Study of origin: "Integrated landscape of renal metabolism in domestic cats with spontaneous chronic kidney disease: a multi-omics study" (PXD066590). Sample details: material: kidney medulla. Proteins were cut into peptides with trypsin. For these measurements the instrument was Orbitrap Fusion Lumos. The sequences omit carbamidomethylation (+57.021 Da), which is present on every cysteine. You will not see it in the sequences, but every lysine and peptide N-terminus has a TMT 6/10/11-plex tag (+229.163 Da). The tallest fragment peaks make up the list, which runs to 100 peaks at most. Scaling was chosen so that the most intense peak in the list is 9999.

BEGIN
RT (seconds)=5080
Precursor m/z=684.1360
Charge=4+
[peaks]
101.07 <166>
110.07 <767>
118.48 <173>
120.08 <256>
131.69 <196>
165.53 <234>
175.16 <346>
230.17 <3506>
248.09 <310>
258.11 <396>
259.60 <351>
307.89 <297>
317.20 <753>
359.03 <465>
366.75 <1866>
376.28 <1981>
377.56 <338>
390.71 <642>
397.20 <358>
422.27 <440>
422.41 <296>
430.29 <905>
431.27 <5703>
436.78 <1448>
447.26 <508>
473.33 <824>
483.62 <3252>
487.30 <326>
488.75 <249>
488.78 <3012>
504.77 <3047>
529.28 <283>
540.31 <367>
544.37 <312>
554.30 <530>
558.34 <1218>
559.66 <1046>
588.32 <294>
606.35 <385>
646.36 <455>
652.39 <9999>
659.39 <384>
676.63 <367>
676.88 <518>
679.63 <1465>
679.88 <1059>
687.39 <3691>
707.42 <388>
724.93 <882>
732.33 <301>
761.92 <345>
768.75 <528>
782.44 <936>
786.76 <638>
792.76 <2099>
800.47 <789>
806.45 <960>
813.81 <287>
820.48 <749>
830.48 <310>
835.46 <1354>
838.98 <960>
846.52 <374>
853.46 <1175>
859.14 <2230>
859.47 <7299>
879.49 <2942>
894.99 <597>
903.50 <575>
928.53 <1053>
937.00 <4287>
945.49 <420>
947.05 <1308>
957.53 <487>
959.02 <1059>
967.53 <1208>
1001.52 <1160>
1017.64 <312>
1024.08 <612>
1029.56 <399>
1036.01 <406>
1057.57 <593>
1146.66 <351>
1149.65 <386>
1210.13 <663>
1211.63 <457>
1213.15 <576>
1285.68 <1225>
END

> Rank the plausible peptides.
SIQEIQELDKDDESLRK (confident)

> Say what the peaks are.
  101.07 immonium Q
  230.17 cleaved tag
  258.11 internal-QE
  317.20 b1
  366.75 y4++
  376.28 y1
  422.27 y5-H2O++
  430.29 b2
  431.27 y5++
  483.62 y8+++
  488.78 y6++
  558.34 b3
  559.66 y10+++
  588.32 internal-DKD
  659.39 a4
  679.63 prec-H2O++++
  679.88 prec-NH3++++
  687.39 b4
  724.93 y8++
  768.75 y15+++
  782.44 y9++
  786.76 b16+++
  800.47 b5
  806.45 y16+++
  830.48 y10-NH3++
  838.98 y10++
  879.49 b11++
  894.99 y11-NH3++
  903.50 y11++
  928.53 b6
  937.00 b12++
  959.02 y12-NH3++
  967.53 y12++
  1001.52 b13++
  1024.08 y13++
  1057.57 b7
  1285.68 b9

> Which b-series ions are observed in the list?
b1, b2, b3, b4, b5, b6, b7, b9, b11, b12, b13 and b16.